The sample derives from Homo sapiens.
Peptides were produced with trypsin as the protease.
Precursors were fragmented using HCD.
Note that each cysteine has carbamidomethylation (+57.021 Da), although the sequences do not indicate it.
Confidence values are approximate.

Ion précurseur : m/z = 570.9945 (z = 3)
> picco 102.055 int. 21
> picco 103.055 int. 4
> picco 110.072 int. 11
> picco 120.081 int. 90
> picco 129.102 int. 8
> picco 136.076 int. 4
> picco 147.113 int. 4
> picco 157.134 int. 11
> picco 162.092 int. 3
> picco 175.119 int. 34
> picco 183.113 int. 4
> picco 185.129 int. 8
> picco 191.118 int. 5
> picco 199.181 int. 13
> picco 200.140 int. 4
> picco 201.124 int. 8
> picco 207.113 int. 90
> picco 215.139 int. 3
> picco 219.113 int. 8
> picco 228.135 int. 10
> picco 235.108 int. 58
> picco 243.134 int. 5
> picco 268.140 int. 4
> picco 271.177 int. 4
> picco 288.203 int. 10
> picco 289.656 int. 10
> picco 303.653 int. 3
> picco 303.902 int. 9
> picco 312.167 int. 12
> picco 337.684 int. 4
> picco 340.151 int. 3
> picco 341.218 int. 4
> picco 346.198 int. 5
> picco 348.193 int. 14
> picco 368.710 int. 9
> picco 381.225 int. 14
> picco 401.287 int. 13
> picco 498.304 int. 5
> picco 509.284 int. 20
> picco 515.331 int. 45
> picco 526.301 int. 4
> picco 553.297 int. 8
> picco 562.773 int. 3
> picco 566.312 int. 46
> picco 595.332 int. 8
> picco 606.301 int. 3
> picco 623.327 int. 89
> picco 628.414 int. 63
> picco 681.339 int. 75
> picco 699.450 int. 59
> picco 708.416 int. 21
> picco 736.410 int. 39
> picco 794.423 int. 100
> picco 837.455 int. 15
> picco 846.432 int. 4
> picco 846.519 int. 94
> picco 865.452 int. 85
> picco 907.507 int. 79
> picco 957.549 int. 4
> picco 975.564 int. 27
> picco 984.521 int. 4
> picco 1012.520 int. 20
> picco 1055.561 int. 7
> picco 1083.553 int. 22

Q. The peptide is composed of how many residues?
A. It has 14 residues.

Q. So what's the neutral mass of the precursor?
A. 1709.962 Da, calculated as (m/z − 1.00728) × 3.

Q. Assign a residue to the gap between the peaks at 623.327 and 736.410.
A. The peaks are 113.083 apart, matching leucine or isoleucine (L/I) with residue mass 113.084.

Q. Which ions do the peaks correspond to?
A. 102.055 imm E, 120.081 imm F, 157.134 internal-AL-CO, 175.119 y1, 185.129 internal-AL, 191.118 b3++, 200.140 internal-NL-CO, 215.139 internal-LE-CO, 219.113 internal-FA, 228.135 internal-NL, 243.134 internal-LE, 268.140 b2, 271.177 y2-NH3, 288.203 y2, 303.653 b5-NH3++, 312.167 b5++, 341.218 internal-LNL, 368.710 b6++, 381.225 b3, 401.287 y3, 498.304 y4-NH3, 509.284 b4, 515.331 y4, 595.332 a5, 606.301 b5-NH3, 623.327 b5, 628.414 y5, 699.450 y6, 708.416 a6, 736.410 b6, 837.455 a7, 846.519 y7, 865.452 b7, 957.549 y8-H2O, 975.564 y8, 984.521 a8, 1012.520 b8, 1055.561 a9, 1083.553 b9

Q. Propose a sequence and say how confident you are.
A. [-17.0265]-QRLQNLEFALNLLR
Reliability: 99%